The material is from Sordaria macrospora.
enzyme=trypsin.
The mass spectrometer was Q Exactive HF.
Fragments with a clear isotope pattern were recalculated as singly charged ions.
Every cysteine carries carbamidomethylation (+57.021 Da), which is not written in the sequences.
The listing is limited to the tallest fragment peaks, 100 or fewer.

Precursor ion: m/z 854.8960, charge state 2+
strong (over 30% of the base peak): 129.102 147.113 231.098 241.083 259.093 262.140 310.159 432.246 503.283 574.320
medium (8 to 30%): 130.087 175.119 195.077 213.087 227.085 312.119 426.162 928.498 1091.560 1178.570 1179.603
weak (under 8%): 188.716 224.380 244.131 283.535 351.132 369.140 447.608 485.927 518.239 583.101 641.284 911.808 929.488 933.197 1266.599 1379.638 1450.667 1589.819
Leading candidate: EEAGGSSYK(bio)AAGLDK
Match confidence: probable, 90%
Modified residues: biotinylation on K9 | Calculated monoisotopic mass: 1707.7774 Da | Intensity explained: 70% | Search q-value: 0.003 | Taxon: Sordaria macrospora
Identified fragments:
- y(1)-H2O, 129.102
- y(1)-NH3, 130.087
- y(1), 147.113
- a(2), 231.098
- b(2)-H2O, 241.083
- y(2)-H2O, 244.131
- b(2), 259.093
- y(2), 262.140
- b(3)-H2O, 312.119
- b(4)-H2O, 369.140
- b(5)-H2O, 426.162
- y(4), 432.246
- y(5), 503.283
- y(6), 574.320
- y(7), 928.498
- y(8), 1091.560